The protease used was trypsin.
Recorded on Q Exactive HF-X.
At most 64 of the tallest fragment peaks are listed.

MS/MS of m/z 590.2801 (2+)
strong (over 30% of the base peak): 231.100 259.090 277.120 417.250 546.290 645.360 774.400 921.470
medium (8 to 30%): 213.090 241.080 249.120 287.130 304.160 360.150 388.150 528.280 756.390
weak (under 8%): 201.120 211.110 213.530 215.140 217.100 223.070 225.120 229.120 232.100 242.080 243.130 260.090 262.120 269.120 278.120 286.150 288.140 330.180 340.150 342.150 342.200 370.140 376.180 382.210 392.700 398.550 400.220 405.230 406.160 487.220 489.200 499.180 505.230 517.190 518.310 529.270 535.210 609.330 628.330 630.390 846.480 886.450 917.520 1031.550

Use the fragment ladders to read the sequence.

Neutral mass 1178.546 Da (precursor m/z 590.2801, 2+).

Reading from the C-terminal end, the y series starts at water plus a proton (19.018):
y2 304.160: +285.142 = a mass that would fit E + R, or V + W
y3 417.250: +113.090 = L/I
y4 546.290: +129.040 = E
y5 645.360: +99.070 = V
y6 774.400: +129.040 = E
y7 921.470: +147.070 = F
Intact peptide (MH+) less the final y ion: 258.08 = possibly E + E

The b-ion series, read from the N-terminus, with a start of 1.007 (one proton):
b2 259.090: +258.083 = possibly E + E
b3 406.160: +147.070 = F
b4 535.210: +129.050 = E

Result: {258.083}FEVEL{285.142}, incomplete where a mass is shown. Leu and Ile weigh the same, so both are written L.

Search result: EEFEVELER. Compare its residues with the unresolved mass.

- EE: calculated 258.085, observed 258.083
- ER: calculated 285.144, observed 285.142
Calculated mass 1178.546 Da; observed 1178.546 Da.

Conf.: 99%
Fragment assignments:
- 211.110: internal-EV-H2O
- 229.120: internal-EV
- 231.100: a(2)
- 241.080: b(2)-H2O
- 259.090: b(2)
- 277.120: internal-EF
- 286.150: y(2)-H2O
- 287.130: y(2)-NH3
- 304.160: y(2)
- 388.150: b(3)-H2O
- 400.220: y(3)-NH3
- 406.160: b(3)
- 417.250: y(3)
- 505.230: internal-EFEV
- 517.190: b(4)-H2O
- 528.280: y(4)-H2O
- 529.270: y(4)-NH3
- 535.210: b(4)
- 546.290: y(4)
- 628.330: y(5)-NH3
- 645.360: y(5)
- 756.390: y(6)-H2O
- 774.400: y(6)
- 921.470: y(7)